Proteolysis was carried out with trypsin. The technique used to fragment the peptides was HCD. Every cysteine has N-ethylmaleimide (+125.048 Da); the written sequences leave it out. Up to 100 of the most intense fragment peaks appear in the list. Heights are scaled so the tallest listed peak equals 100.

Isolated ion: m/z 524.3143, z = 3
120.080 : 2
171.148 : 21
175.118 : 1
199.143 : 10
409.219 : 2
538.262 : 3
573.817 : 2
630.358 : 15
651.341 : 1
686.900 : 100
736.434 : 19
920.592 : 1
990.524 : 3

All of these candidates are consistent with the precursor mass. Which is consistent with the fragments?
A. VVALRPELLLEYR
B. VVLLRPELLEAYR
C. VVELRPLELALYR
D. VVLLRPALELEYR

B - VVLLRPELLEAYR. Ion types: b and y; matched: 4 for A, 11 for B, 4 for C and 7 for D.

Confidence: 99%
Explained peaks:
ion	m/z
y11 2+	686.900
a2	171.148
y12 2+	736.434
y10 2+	630.358
b2	199.143
y4	538.262
y8	990.524
y9 2+	573.817
y3	409.219
b8	920.592
y1	175.118
y5	651.341